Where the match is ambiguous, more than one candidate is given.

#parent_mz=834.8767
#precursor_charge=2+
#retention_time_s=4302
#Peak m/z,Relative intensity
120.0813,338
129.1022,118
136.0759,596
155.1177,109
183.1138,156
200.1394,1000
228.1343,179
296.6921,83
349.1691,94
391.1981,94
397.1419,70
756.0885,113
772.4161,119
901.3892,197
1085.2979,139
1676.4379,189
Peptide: NLYETFFEEFSDK 0.90
Precursor mass error: +2.0 ppm; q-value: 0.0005; Protein: histidine kinase (TPE_2588, S5ZX85); Location: 241-253; Observed mass: 1667.739 Da; Residues whose order the peaks leave open: N1-L2, E4-F6, F7-F10, S11-K13
Peak labels: 200.1394: a2+, 136.0759: Y immonium, 120.0813: F immonium, 901.3892: y7+, 228.1343: b2+, 129.1022: y1-H2O+, 349.1691: y3+, 391.1981: b3+

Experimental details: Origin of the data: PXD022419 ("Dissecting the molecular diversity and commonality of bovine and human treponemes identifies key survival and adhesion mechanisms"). The sample: organism: Treponema pedis; material: cell pellet. The sample was digested using trypsin. Instrument used: Q Exactive.